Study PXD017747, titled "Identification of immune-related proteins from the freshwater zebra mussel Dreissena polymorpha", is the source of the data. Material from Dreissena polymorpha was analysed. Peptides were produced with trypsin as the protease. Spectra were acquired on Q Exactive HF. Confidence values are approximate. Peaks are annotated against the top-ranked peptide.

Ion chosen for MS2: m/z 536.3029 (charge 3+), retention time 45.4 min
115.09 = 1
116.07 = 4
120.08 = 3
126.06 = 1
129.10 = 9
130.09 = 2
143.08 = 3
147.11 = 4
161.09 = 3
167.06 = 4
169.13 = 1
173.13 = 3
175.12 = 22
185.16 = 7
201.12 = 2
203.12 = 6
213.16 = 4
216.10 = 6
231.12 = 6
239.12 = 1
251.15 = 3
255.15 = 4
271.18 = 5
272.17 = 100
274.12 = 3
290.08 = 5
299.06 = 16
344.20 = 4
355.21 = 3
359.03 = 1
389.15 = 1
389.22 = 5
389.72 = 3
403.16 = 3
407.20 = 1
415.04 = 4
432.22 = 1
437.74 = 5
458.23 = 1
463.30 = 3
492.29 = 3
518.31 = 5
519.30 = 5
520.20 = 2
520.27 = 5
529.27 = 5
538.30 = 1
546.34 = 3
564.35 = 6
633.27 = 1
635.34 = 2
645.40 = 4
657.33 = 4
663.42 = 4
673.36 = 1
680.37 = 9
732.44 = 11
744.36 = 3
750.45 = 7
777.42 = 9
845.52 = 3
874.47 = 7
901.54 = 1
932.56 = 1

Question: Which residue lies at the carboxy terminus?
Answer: Arginine, i.e. R.

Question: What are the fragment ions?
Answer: 175.12 -> y1, 272.17 -> y2, 458.23 -> y4, 529.27 -> y5, 657.33 -> y6, 744.36 -> y7, 213.16 -> b2, 463.30 -> b4, 564.35 -> b5, 663.42 -> b6, 750.45 -> b7, 255.15 -> y2-NH3, 546.34 -> b5-H2O, 645.40 -> b6-H2O, 732.44 -> b7-H2O, 845.52 -> b8-H2O, 932.56 -> b9-H2O, 185.16 -> a2, 115.09 -> int(AA-CO), 143.08 -> int(AA), 173.13 -> int(TV-CO), 201.12 -> int(TV), 216.10 -> int(SQ), 251.15 -> int(IH)

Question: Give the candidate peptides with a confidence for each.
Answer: VIIHTVSISQAADPR
Certainty: 0.99

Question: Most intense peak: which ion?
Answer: The peak at m/z 272.17 is assigned to y2, which represents the last 2 residues (PR), charge 1+.

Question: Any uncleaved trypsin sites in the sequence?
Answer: No missed cleavages.